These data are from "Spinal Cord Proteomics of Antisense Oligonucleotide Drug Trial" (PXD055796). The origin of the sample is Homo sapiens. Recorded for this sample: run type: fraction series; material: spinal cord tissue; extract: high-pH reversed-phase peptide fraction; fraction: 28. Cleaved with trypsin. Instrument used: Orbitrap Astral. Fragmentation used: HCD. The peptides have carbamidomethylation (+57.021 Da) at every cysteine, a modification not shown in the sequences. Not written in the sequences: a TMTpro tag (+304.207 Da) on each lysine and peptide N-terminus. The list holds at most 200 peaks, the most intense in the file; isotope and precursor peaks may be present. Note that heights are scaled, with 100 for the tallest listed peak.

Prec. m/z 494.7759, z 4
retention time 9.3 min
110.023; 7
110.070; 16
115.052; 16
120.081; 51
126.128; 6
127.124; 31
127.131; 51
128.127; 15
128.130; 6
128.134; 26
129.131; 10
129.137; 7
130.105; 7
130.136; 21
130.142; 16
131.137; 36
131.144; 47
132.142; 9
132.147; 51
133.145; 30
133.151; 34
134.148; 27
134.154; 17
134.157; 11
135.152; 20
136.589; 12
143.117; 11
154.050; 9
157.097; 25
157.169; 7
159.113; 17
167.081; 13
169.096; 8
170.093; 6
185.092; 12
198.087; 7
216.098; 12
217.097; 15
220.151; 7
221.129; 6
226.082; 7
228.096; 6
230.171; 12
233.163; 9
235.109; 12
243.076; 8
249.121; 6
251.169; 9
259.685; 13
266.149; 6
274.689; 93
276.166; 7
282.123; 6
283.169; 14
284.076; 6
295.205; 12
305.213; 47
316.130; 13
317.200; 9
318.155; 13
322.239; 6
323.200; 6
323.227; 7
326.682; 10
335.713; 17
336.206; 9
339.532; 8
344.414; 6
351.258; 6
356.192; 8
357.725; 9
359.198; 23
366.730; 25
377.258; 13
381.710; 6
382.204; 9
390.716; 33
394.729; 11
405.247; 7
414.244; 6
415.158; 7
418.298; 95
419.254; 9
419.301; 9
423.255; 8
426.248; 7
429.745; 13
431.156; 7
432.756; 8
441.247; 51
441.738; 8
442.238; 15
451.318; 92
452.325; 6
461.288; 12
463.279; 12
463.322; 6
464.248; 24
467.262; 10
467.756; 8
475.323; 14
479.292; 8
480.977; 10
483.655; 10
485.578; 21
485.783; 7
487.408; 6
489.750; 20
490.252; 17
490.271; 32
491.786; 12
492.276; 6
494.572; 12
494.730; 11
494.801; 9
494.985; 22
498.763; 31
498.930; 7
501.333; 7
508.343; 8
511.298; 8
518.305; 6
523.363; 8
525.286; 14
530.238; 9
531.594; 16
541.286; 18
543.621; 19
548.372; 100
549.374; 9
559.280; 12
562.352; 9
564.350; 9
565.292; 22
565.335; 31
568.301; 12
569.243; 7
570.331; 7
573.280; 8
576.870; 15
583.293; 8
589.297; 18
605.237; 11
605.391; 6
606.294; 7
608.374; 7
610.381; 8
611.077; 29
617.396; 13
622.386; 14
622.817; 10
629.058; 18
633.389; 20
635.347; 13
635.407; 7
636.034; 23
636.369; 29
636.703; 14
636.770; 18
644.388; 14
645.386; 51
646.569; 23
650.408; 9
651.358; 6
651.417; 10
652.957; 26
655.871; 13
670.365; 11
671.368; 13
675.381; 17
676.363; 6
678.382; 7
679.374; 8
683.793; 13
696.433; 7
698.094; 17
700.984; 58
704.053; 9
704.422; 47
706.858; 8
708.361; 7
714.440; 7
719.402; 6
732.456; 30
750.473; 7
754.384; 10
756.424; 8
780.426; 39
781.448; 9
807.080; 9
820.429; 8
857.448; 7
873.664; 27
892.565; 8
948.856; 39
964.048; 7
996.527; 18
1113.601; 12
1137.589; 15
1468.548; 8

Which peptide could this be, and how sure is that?
IM[Oxidation]NTFSVMPSPK - near certain, 99%

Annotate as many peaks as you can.
m/z 451.318: y(1)
m/z 548.372: y(2)
m/z 274.689: y(2)²⁺
m/z 635.407: y(3)
m/z 732.456: y(4)
m/z 366.730: y(4)²⁺
m/z 418.298: b(1)
m/z 565.335: b(2)
m/z 679.374: b(3)
m/z 780.426: b(4)
m/z 1113.601: b(7)
m/z 617.396: y(3)-H2O
m/z 714.440: y(4)-H2O
m/z 357.725: y(4)-H2O²⁺
m/z 423.255: y(5)-H2O²⁺
m/z 501.333: b(2)-CH4SO
m/z 996.527: b(6)-H2O
m/z 490.271: parent-H2O⁴⁺
m/z 316.130: internal-MPS
m/z 120.081: imm. F
m/z 305.213: tag ion
m/z 126.128: reporter ion
m/z 127.124: reporter ion
m/z 127.131: reporter ion
m/z 128.127: reporter ion
m/z 128.130: reporter ion
m/z 128.134: reporter ion
m/z 129.131: reporter ion
m/z 129.137: reporter ion
m/z 130.136: reporter ion
m/z 130.142: reporter ion
m/z 131.137: reporter ion
m/z 131.144: reporter ion
m/z 132.142: reporter ion
m/z 132.147: reporter ion
m/z 133.145: reporter ion
m/z 133.151: reporter ion
m/z 134.148: reporter ion
m/z 134.154: reporter ion
m/z 134.157: reporter ion
m/z 135.152: reporter ion
m/z 419.301: b(1) iso1
m/z 452.325: y(1) iso1
m/z 549.374: y(2) iso1

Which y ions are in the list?
y1, y2, y3 and y4.

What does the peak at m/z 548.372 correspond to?
The ion y(2) accounts for m/z 548.372: the last 2 residues (PK), charge 1+.

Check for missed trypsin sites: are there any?
Zero missed sites.

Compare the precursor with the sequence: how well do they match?
The mass error is -1.2 ppm, as the calculated m/z is 494.7765.